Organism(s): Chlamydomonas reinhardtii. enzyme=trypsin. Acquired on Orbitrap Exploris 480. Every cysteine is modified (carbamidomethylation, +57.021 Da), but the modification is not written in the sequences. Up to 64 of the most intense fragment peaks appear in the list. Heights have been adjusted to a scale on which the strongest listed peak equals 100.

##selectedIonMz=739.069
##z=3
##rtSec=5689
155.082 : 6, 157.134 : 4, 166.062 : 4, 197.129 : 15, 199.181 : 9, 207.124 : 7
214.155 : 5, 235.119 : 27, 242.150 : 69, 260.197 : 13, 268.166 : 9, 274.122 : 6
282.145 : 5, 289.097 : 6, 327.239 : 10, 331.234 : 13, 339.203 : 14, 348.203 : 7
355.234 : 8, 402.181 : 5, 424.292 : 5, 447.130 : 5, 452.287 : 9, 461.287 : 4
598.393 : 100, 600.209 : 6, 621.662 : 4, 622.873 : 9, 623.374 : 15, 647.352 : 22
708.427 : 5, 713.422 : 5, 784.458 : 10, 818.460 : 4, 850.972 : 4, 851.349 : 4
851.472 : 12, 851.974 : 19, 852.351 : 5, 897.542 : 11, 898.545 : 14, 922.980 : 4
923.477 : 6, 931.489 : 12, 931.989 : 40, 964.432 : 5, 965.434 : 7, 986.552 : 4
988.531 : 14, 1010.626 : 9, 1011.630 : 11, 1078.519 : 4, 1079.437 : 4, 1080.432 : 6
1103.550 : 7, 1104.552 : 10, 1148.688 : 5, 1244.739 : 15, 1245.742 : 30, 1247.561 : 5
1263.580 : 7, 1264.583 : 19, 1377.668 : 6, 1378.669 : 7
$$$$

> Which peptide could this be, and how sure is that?
AGLLCGNDGLPHLIADPGLALK
Probability correct: 99%

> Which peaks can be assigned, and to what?
598.393 (y6) | 242.150 (b3) | 647.352 (int PHLIAD) | 1244.739 (y12) | 339.203 (int PGLA) | 260.197 (y2) | 331.234 (y3) | 897.542 (y9) | 327.239 (a4) | 784.458 (y8) | 268.166 (int GLP) | 452.287 (int PGLAL) | 1010.626 (y10) | 622.873 (y12^2) | 355.234 (b4) | 348.203 (int LPH) | 713.422 (y7) | 214.155 (a3) | 447.130 (int CGND) | 850.972 (y17^2) | 461.287 (int LPHL)

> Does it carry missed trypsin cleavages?
Count: 0.

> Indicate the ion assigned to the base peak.
At m/z 598.393 the ion is y6, which denotes the last 6 residues (PGLALK), charge 1+.

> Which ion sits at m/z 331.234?
At m/z 331.234: y3, corresponding to the last 3 residues (ALK), charge 1+.